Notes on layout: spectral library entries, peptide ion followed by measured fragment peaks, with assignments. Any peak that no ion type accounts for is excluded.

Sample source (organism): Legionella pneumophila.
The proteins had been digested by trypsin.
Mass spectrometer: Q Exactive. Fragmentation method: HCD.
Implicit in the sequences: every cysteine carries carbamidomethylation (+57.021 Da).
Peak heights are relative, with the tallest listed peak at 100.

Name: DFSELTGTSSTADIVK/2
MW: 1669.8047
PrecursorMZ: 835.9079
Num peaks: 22
120.081 34 Imm-F
129.102 14 y1-H2O
130.086 8 y1-NH3
199.072 11 int SE-H2O
217.082 49 int SE
235.108 41 a2
246.181 11 y2
263.103 41 b2
330.165 29 int SEL
332.124 30 b3-H2O
350.135 11 b3
461.166 29 b4-H2O
479.176 14 b4
574.252 9 b5-H2O
592.261 14 b5
693.308 11 b6
733.410 15 y7
820.443 29 y8
921.487 13 y9
978.511 100 y10
1079.558 91 y11
1192.642 43 y12
Certainty: 99%

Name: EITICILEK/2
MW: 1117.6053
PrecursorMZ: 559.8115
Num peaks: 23
102.056 10 a1
129.102 10 y1-H2O
130.087 7 y1-NH3
133.043 6 Imm-C(cam)
147.113 20 y1
215.139 100 a2
225.123 10 b2-H2O
243.134 17 b2
246.127 9 int IC-CO
258.145 12 y2-H2O
274.122 21 int IC
276.155 15 y2
326.171 23 b3-H2O
375.170 10 int TIC
387.206 12 int ICI
389.239 24 y3
439.256 6 b4-H2O
488.255 9 int ITIC
502.324 16 y4
516.248 8 int CILE
662.355 88 y5
775.438 22 y6
876.487 57 y7
Certainty: 99%

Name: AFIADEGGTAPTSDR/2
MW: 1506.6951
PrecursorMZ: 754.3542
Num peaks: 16
102.055 14 Imm-E
120.081 14 Imm-F
175.119 17 y1
187.071 22 int AD
191.118 39 a2
219.113 100 b2
332.197 40 b3
371.193 23 int TAPT
575.279 57 y5
646.316 29 y6
745.344 19 precursor-H2O++
804.385 19 y8
861.407 62 y9
990.449 47 y10
1105.477 49 y11
1176.514 56 y12
Certainty: 99%